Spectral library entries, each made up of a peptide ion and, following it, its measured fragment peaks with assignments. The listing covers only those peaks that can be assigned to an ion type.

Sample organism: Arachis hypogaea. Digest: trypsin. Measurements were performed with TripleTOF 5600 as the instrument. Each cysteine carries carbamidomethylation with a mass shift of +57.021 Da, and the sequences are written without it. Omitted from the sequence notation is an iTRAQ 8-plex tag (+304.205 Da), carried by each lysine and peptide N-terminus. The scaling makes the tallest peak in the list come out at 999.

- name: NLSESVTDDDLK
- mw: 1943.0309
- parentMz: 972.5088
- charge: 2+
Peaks
419.249;999 = b1
564.389;930 = y2
963.491;805 = precursor-H2O(2+)
1380.625;796 = b10
532.337;664 = b2
1412.688;604 = y10
748.395;571 = b4
619.375;566 = b3
794.434;499 = y4
835.449;463 = b5
964.007;461 = precursor-NH3(2+)
451.322;431 = y1
305.211;430 = cleaved tag
909.459;401 = y5
1150.578;397 = b8
934.498;396 = b6
1265.587;352 = b9
720.411;330 = a4
1196.625;329 = y8
1010.505;306 = y6
916.485;265 = b6-H2O
504.343;265 = a2
730.401;263 = b4-H2O
Match confidence: 0.99

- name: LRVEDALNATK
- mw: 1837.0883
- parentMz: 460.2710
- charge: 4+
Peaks
917.530;999 = b5
988.573;477 = b6
451.323;256 = y1
1215.681;190 = b8
1101.639;178 = b7
802.510;147 = b4
552.367;97 = y2
900.496;96 = b5-NH3
418.290;89 = b1
574.398;78 = b2
1073.663;73 = a7
Match confidence: 0.99

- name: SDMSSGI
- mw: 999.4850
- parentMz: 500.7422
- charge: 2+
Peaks
507.263;999 = b2
638.309;427 = b3
189.125;369 = y2
725.339;233 = b4
794.357;189 = b5-H2O
869.388;187 = b6
132.102;183 = y1
392.237;174 = b1
707.318;171 = b4-H2O
489.261;163 = b2-H2O
697.342;160 = a4
812.367;156 = b5
305.209;134 = cleaved tag
276.155;102 = y3
Match confidence: 0.98

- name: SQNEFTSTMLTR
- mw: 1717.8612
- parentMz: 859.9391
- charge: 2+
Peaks
809.413;999 = y7
175.118;838 = y1
851.441;835 = precursor-NH3(2+)
956.496;789 = y8
520.293;774 = b2
392.239;689 = b1
1085.523;673 = y9
1181.545;658 = y10-H2O
305.208;649 = cleaved tag
1199.568;516 = b8
1327.613;488 = y11
634.333;426 = b3
763.375;416 = b4
708.383;386 = y6
Match confidence: 0.99